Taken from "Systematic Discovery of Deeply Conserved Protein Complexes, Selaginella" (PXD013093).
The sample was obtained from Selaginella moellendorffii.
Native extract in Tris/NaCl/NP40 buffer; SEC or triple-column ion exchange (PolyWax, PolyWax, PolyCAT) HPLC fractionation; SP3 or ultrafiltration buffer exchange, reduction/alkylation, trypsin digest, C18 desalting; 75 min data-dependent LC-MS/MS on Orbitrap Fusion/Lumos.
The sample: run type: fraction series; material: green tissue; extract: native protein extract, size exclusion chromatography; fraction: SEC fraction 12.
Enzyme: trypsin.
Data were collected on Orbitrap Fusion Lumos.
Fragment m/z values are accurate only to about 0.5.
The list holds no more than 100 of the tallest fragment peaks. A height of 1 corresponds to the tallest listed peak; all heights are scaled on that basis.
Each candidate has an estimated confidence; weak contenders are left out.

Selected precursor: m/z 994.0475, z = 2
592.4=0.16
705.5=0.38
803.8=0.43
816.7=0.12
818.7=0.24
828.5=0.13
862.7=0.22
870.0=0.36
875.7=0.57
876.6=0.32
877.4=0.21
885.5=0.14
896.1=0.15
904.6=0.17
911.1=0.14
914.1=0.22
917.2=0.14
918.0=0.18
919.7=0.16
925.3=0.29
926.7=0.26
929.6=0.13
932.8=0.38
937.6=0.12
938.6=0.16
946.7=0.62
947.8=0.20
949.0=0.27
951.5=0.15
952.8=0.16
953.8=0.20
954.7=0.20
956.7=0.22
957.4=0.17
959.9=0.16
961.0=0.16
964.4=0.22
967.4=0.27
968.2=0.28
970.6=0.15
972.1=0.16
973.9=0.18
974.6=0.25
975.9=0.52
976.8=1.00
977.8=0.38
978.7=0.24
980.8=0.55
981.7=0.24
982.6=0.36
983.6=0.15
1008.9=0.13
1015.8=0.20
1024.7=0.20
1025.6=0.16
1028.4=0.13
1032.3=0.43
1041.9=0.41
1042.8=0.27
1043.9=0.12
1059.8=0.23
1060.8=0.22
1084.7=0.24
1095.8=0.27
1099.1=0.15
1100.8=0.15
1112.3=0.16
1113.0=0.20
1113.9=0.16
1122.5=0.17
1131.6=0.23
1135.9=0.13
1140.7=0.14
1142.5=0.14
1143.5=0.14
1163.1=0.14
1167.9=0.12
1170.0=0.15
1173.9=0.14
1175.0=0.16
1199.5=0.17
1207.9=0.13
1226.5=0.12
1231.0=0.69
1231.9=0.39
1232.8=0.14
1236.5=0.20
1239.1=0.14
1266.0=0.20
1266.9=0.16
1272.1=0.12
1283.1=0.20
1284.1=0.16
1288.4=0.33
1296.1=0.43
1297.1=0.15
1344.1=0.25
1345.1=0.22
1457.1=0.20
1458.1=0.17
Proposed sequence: TNTTILLGNIAGLLNDSTR
Conf.: very strong
Other candidates: none
PTMs: none
Precursor mass error: +3.0 ppm
Bonds covered: 10 of 18
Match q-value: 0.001
Precursor neutral mass: 1986.080 Da
Explained peaks: y5 at 592.4; y6 at 705.5; y7 at 818.7; y8 at 875.7; y8 13C at 876.6; y9-NH3 at 929.6; y9 at 946.7; y9 13C at 947.8; b10-NH3 at 1024.7; b10-NH3 13C at 1025.6; b10 at 1041.9; b10 13C at 1042.8; y10 at 1059.8; b11-NH3 at 1095.8; y11 at 1173.9; y12 at 1231.0; y12 13C at 1231.9; y13 at 1344.1; y13 13C at 1345.1; y14 at 1457.1; y14 13C at 1458.1